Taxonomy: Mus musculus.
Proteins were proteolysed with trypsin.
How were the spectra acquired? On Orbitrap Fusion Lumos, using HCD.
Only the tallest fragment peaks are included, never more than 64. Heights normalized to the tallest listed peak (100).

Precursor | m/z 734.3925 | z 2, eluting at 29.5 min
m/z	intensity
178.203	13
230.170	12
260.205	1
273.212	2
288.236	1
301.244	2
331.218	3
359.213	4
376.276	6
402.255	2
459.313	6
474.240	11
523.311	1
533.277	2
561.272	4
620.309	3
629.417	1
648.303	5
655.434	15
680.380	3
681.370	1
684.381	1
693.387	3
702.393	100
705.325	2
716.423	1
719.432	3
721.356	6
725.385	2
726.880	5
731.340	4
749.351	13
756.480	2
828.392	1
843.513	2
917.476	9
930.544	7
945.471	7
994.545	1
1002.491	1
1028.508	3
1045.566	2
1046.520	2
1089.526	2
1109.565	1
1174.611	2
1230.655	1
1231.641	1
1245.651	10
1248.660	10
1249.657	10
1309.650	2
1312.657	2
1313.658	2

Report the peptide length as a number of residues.
A total of 9 residues.

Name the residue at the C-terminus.
Lysine, written K.

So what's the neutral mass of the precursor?
Take the m/z, subtract 1.00728, multiply what remains by 2, and you get 1466.770 Da.

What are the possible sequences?
  (tmt)-EDSSTPVM(ox)K(tmt) - 99%

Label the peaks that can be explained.
  376.276 y1
  523.311 y2
  719.432 y4
  994.545 y7
  1109.565 y8
  359.213 b1
  474.240 b2
  561.272 b3
  648.303 b4
  749.351 b5
  945.471 b7
  459.313 y2-CH4SO
  655.434 y4-CH4SO
  756.480 y5-CH4SO
  843.513 y6-CH4SO
  930.544 y7-CH4SO
  1045.566 y8-CH4SO
  731.340 b5-H2O
  828.392 b6-H2O
  1028.508 b8-CH4SO
  331.218 a1
  533.277 a3
  620.309 a4
  721.356 a5
  917.476 a7
  702.393 p-CH4SO 2+
  725.385 p-H2O 2+
  230.170 intact tag

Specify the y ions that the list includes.
y1, y2, y4, y7 and y8.

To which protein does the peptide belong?
DIS3-like exonuclease 2 (Dis3l2, Q8CI75), residues 201 to 209.

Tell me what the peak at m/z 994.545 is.
For m/z 994.545, the assignment is y7: the last 7 residues (SSTPVMK), charge 1+.